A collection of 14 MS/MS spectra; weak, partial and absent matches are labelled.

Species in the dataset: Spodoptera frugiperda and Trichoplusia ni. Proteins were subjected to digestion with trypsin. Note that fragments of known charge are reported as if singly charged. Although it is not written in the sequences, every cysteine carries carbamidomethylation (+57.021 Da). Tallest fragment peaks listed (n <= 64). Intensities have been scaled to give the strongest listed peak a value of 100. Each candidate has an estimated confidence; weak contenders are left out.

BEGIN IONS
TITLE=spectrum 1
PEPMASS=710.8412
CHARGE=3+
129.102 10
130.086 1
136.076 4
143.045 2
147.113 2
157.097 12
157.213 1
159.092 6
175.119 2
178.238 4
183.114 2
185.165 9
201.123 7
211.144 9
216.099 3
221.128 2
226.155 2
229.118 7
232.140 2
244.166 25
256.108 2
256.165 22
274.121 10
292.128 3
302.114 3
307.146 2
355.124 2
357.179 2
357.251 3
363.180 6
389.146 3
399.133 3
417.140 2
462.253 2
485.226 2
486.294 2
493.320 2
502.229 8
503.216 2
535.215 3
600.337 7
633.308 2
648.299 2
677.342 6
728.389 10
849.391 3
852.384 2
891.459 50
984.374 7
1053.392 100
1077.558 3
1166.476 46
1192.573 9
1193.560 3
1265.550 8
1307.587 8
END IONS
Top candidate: no confident match

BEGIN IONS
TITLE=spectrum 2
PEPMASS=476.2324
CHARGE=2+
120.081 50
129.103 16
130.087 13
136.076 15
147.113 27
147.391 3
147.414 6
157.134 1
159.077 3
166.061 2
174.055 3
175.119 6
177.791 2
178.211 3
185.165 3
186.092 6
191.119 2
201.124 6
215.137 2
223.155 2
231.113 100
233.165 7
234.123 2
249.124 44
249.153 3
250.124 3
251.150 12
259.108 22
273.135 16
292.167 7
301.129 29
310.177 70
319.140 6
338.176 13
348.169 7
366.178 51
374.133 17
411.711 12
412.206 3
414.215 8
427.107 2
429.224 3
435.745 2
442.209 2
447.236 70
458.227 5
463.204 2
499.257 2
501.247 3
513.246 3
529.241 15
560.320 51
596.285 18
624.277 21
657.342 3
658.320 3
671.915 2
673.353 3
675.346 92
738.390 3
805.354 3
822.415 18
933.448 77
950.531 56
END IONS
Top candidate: EFDLHYK (confidence 0.98)
PTMs: none; Bonds covered: 6 of 6
Labelled peaks:
147.113	y(1)
310.177	y(2)
447.236	y(3)
560.320	y(4)
675.346	y(5)
338.176	y(5)²⁺
822.415	y(6)
411.711	y(6)²⁺
805.354	b(6)
129.103	y(1)-H2O
130.087	y(1)-NH3
292.167	y(2)-H2O
429.224	y(3)-H2O
657.342	y(5)-H2O
658.320	y(5)-NH3
259.108	b(2)-H2O
374.133	b(3)-H2O
624.277	b(5)-H2O
249.124	a(2)
223.155	int(LH-CO)
251.150	int(LH)
273.135	int(HY-CO)
301.129	int(HY)
366.178	int(DLH)
414.215	int(LHY)
513.246	int(FDLH)
529.241	int(DLHY)
120.081	imm(F)
136.076	imm(Y)

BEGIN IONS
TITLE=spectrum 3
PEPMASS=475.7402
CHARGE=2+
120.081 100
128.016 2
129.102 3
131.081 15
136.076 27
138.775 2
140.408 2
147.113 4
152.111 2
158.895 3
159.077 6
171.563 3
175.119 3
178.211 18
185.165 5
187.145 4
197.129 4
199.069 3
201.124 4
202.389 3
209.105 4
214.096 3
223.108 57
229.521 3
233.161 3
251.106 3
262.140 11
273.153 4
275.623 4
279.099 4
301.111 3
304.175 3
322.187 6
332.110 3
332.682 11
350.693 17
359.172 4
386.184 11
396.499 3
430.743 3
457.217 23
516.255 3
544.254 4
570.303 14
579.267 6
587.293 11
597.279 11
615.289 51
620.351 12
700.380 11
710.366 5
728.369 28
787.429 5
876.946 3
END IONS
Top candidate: GTTFHAIFG (confidence 0.20) or GTTFHALFG (confidence 0.20)
I/L variants: identical fragment masses.
Labelled peaks under the best match:
223.108	y(2)
159.077	b(2)
544.254	b(5)
615.289	b(6)
728.369	b(7)
597.279	b(6)-H2O
710.366	b(7)-H2O
131.081	a(2)
516.255	a(5)
587.293	a(6)
700.380	a(7)
209.105	int(HA)
322.187	int(HAI)
386.184	int(TFH)
457.217	int(TFHA)
120.081	imm(F)

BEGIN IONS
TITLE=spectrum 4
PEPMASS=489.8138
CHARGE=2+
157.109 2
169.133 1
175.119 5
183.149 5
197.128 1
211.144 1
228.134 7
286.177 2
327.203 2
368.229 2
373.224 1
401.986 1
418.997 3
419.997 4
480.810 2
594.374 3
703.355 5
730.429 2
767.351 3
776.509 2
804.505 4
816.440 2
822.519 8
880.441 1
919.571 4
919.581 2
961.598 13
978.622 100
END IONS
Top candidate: RPLQVPLR (confidence 0.70)
Labelled peaks:
175.119	y(1)
822.519	y(7)
594.374	b(5)
804.505	b(7)
157.109	y(1)-H2O
368.229	y(3)-NH3
776.509	a(7)
480.810	precursor-H2O²⁺
978.622	precursor

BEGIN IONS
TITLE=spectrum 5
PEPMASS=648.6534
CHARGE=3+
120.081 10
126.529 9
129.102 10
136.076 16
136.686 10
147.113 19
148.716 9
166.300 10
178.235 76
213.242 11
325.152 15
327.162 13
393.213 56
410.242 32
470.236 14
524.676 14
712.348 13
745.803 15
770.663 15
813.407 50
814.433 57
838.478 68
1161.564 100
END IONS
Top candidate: unidentified

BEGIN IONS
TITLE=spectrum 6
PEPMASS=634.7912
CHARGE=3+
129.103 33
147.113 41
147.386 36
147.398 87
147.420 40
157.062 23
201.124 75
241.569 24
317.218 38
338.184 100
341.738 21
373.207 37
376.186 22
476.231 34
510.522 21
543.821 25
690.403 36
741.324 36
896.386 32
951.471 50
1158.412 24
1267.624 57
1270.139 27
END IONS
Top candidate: none found

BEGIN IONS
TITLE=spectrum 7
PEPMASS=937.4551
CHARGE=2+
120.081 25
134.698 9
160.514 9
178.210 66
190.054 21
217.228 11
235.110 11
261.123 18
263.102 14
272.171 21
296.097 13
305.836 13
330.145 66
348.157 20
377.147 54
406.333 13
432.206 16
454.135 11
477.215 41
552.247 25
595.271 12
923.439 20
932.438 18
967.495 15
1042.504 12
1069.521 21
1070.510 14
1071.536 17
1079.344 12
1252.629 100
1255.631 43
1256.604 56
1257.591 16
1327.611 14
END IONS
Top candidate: not identified

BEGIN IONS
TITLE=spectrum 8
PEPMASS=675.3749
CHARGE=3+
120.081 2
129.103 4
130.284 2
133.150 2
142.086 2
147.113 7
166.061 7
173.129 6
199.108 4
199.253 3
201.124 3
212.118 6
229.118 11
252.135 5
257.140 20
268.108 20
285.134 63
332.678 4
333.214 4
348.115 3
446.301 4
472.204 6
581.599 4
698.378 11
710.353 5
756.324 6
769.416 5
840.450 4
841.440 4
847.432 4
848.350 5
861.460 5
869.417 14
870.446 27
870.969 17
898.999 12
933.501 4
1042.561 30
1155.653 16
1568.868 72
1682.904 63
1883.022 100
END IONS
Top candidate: not identified

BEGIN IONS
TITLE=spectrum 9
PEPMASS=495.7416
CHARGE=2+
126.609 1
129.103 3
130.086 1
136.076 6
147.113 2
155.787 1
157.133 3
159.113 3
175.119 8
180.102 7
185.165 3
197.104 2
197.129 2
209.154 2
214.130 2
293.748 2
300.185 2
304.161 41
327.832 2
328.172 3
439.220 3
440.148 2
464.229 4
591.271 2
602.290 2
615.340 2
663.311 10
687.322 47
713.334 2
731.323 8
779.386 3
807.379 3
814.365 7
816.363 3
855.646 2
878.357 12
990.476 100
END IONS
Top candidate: GRNPFDER (confidence 0.55)
Labelled peaks:
175.119	y(1)
304.161	y(2)
663.311	y(5)
214.130	b(2)
328.172	b(3)
687.322	b(6)
816.363	b(7)
197.104	b(2)-NH3
990.476	precursor

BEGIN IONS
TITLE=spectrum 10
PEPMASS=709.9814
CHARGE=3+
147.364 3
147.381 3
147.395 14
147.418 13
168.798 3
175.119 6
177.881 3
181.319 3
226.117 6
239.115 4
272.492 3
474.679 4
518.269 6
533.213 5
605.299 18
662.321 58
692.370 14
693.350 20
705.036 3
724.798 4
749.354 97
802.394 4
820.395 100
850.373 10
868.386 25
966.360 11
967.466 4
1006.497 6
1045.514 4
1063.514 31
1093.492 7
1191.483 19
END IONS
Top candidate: none found

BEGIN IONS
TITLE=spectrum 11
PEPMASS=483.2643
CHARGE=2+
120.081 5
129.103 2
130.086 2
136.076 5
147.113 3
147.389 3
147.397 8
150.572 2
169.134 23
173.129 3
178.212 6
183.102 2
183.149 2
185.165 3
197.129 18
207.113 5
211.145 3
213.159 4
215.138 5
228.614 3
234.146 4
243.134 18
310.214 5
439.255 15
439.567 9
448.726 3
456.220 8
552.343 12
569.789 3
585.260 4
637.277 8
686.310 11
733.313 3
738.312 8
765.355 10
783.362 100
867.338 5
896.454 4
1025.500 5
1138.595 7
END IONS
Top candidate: unknown

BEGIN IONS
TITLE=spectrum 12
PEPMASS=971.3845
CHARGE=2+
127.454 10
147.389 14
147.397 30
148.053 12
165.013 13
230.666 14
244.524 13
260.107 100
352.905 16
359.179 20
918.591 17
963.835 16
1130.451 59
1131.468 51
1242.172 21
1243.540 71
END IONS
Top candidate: VCKDCSCDSEVEDNPK (confidence 0.40)
Labelled peaks:
260.107	b(2)

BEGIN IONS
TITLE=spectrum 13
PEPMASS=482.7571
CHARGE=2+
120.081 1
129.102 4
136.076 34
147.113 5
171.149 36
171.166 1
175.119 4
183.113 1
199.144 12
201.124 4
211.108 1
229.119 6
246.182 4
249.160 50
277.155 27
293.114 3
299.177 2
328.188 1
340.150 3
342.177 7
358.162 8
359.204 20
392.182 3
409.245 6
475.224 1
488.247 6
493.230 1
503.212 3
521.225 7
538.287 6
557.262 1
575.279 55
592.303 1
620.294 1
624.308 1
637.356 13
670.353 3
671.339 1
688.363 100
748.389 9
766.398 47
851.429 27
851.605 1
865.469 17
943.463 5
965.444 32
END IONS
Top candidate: LYLSEPSR (confidence 0.95)
PTMs: none; Bonds covered: 6 of 7
Labelled peaks:
175.119	y(1)
359.204	y(3)
488.247	y(4)
575.279	y(5)
688.363	y(6)
851.429	y(7)
277.155	b(2)
342.177	y(3)-NH3
670.353	y(6)-H2O
671.339	y(6)-NH3
249.160	a(2)
183.113	int(LS-H2O)
201.124	int(LS)
493.230	int(YLSE)
136.076	imm(Y)

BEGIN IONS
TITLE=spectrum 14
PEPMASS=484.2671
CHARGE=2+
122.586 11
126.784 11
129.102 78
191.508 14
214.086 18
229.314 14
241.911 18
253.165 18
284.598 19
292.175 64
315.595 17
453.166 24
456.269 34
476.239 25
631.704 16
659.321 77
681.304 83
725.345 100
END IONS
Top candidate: no confident match